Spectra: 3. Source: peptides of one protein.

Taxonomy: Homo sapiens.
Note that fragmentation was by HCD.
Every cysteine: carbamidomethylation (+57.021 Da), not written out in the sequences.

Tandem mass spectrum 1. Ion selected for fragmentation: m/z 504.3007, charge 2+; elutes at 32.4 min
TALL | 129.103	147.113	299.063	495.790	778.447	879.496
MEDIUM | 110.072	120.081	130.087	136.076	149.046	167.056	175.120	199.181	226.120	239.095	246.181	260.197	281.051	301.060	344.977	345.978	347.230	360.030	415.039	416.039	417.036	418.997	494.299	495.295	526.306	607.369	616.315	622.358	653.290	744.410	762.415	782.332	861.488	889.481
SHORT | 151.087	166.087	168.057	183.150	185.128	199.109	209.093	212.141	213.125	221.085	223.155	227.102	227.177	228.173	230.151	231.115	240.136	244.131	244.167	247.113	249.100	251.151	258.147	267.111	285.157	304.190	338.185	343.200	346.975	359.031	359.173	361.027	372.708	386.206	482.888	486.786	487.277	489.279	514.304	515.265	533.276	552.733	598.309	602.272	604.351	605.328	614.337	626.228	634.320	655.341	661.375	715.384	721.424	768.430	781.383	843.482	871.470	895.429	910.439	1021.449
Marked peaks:
147.113 → y1+
246.181 → y2+
347.230 → y3+
494.299 → y4+
622.358 → y5+
721.424 → y6+
778.447 → y7+
879.496 → y8+
230.151 → b2+
514.304 → b5+
661.375 → b6+
762.415 → b7+
861.488 → b8+
129.103 → y1-H2O+
130.087 → y1-NH3+
228.173 → y2-H2O+
604.351 → y5-H2O+
605.328 → y5-NH3+
212.141 → b2-H2O+
213.125 → b2-NH3+
744.410 → b7-H2O+
372.708 → b7-H2O++
843.482 → b8-H2O+
495.295 → p-H2O++
495.790 → p-NH3++
240.136 → TGV-H2O internal
258.147 → TGV internal
285.157 → GVQ internal
386.206 → TGVQ internal
120.081 → Imm-F
Leading candidate: KTGVQFTVK
Reliability: very high
Other candidates: none

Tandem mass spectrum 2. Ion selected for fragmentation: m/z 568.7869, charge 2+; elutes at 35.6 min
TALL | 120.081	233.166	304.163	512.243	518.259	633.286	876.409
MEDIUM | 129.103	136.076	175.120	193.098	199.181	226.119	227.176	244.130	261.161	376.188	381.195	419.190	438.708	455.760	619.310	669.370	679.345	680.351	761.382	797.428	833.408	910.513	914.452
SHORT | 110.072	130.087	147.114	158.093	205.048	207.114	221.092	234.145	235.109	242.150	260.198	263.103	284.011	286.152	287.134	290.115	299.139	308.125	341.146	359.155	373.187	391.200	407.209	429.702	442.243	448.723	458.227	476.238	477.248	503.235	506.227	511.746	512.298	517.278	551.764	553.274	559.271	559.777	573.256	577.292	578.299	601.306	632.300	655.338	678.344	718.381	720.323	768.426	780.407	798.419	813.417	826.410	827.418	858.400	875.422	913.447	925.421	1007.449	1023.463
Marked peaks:
175.120 → y1+
304.163 → y2+
419.190 → y3+
518.259 → y4+
633.286 → y5+
761.382 → y6+
381.195 → y6++
876.409 → y7+
438.708 → y7++
512.243 → y8++
261.161 → b2+
376.188 → b3+
619.310 → b5+
718.381 → b6+
833.408 → b7+
158.093 → y1-NH3+
286.152 → y2-H2O+
287.134 → y2-NH3+
858.400 → y7-H2O+
429.702 → y7-H2O++
503.235 → y8-H2O++
244.130 → b4-NH3++
601.306 → b5-H2O+
233.166 → a2+
559.777 → p-H2O++
235.109 → FD-CO internal
263.103 → FD internal
359.155 → DKD internal
391.200 → FDK internal
458.227 → DKDV internal
506.227 → FDKD internal
120.081 → Imm-F
Leading candidate: LFDKDVN[Deamidated]ER
Reliability: very high
Other candidates: none

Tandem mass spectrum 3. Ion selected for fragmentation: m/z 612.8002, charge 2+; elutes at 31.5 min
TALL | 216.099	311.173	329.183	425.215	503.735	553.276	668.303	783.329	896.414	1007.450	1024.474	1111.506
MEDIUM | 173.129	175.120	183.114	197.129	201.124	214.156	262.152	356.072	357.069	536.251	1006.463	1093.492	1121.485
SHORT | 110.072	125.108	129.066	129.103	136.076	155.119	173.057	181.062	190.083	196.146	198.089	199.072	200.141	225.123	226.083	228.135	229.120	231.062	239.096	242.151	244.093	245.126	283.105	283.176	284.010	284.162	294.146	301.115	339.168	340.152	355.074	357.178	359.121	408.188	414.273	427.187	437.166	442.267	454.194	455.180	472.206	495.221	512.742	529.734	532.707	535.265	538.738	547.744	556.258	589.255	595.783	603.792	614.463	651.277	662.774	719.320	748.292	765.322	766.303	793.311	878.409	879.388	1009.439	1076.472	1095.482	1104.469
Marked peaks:
175.120 → y1+
262.152 → y2+
425.215 → y3+
553.276 → y4+
668.303 → y5+
783.329 → y6+
896.414 → y7+
1024.474 → y8+
512.742 → y8++
1111.506 → y9+
556.258 → y9++
201.124 → b2+
329.183 → b3+
442.267 → b4+
245.126 → y2-NH3+
408.188 → y3-NH3+
535.265 → y4-H2O+
536.251 → y4-NH3+
651.277 → y5-NH3+
765.322 → y6-H2O+
766.303 → y6-NH3+
878.409 → y7-H2O+
879.388 → y7-NH3+
1006.463 → y8-H2O+
1007.450 → y8-NH3+
503.735 → y8-H2O++
1093.492 → y9-H2O+
547.744 → y9-NH3++
183.114 → b2-H2O+
311.173 → b3-H2O+
173.129 → a2+
414.273 → a4+
603.792 → p-H2O++
198.089 → SQ-H2O internal
214.156 → QL-CO internal
216.099 → SQ internal
229.120 → LD internal
231.062 → DD internal
242.151 → QL internal
244.093 → DQ internal
357.178 → QLD internal
359.121 → DDQ internal
472.206 → QLDD internal
136.076 → Imm-Y
Leading candidate: LSQLDDQYSR
Reliability: very high
Other candidates: none

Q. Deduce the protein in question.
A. Signal transducer and activator of transcription 1-alpha/beta (STAT1, P42224).

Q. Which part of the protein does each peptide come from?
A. LSQLDDQYSR (61-70), KTGVQFTVK (336-344), LFDKDVNER (363-371).

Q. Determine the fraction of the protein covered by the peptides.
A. Sequence coverage: 28/750 residues, 4%.